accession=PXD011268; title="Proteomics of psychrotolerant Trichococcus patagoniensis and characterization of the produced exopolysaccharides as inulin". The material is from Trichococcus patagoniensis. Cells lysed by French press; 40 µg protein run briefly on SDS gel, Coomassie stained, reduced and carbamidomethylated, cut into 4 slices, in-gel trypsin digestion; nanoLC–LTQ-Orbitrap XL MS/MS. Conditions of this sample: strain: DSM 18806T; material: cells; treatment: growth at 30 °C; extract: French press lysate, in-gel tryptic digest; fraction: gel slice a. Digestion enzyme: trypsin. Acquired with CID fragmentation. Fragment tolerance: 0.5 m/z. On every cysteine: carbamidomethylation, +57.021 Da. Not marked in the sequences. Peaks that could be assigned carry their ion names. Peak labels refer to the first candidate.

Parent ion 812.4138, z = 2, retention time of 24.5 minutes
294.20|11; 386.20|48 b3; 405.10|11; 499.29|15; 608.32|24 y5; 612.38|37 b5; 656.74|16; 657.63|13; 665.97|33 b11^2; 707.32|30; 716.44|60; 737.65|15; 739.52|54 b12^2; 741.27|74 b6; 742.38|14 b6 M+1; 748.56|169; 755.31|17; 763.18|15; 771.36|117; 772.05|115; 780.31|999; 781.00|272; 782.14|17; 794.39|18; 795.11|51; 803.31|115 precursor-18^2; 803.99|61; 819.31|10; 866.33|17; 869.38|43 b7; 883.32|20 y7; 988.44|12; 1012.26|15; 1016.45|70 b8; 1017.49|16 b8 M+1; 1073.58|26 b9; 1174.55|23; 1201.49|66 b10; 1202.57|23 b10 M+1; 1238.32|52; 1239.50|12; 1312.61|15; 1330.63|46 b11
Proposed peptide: RNDLIEQFGKEM(+15.99)K
Conf.: very strong, 99%
Other possibilities: none
Molecular formula: C69H114N20O23S
Monoisotopic mass: 1622.8086 Da
Share of listed intensity explained: 25%
Species: Trichococcus patagoniensis
Order taken from the database: R1-D3